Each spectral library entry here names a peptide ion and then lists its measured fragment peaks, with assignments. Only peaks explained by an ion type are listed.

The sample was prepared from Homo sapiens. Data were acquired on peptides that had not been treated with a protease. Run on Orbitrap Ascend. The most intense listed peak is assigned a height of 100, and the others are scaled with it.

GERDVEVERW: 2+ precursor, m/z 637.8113
205.097 2 y1
686.313 2 b6
785.380 1 b7
914.423 3 b8
1070.524 2 b9
1274.614 100 p
Posterior probability: 0.99

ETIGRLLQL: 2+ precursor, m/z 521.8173
132.102 9 y1
203.103 9 a2
213.087 13 b2-H2O
214.130 3 GR internal
231.098 7 b2
242.150 34 y2-H2O
243.134 31 y2-NH3
260.161 11 y2
270.150 2 b5-H2O++
326.171 4 b3-H2O
326.693 4 b6-H2O++
356.217 3 y3-NH3
383.235 4 b7-H2O++
440.299 2 IGRL internal
539.294 37 b5-H2O
557.305 7 b5
642.430 4 y5
652.378 57 b6-H2O
670.389 11 b6
682.425 29 y6-NH3
699.452 70 y6
755.476 12 a7
765.462 100 b7-H2O
783.473 44 b7
795.510 14 y7-NH3
812.536 70 y7
883.539 2 a8
893.521 51 b8-H2O
911.532 21 b8
913.584 6 y8
Posterior probability: 0.99

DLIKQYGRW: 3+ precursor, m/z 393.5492
136.076 13 Y immonium
159.092 3 W immonium
201.124 100 a2
205.098 4 y1
229.119 3 b2
242.187 8 IK internal
370.246 5 IKQ internal
418.220 30 y3
505.253 3 QYGR internal
581.284 44 y4
598.359 3 b5
692.316 38 y5-NH3
709.342 97 y5
820.404 16 y6-NH3
837.439 44 y6
933.493 11 y7-NH3
950.521 18 y7
Posterior probability: 0.99